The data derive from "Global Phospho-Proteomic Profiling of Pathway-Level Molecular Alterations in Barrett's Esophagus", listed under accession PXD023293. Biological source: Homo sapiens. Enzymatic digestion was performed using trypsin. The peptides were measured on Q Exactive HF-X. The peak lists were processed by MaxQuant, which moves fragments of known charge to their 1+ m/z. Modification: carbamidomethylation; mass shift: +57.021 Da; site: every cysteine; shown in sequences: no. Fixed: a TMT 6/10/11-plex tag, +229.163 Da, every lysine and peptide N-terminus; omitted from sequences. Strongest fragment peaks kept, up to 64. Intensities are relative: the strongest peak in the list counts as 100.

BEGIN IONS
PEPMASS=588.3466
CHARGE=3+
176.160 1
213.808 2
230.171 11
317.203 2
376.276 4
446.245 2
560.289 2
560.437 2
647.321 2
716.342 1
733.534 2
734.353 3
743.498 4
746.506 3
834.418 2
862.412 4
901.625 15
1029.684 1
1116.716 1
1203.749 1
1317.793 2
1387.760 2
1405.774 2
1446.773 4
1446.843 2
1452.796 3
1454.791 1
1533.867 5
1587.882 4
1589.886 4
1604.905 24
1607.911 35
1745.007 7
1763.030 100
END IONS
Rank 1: SENSSQPAKK
Estimated probability: 99%
Alternative assignments: n/a
Modified residues: only the fixed ones
Elemental formula: C67[13C]12H134N17[15N]3O24
Error: -0.8 ppm
From protein: 28S rRNA (cytosine(4447)-C(5))-methyltransferase (NOP2, P46087)
Position in protein: 616-625
Organism: Homo sapiens
Stretches of unproven order: P7-A8
Labelled peaks: 1763.030: p; 901.625: y4; 230.171: intact tag; 862.412: b6; 376.276: y1; 734.353: b5; 560.289: b3; 1387.760: b9; 647.321: b4; 1317.793: y8; 446.245: b2; 733.534: y2; 317.203: b1; 1446.843: y9; 834.418: a6; 1116.716: y6; 1203.749: y7; 1029.684: y5; 716.342: b5-H2O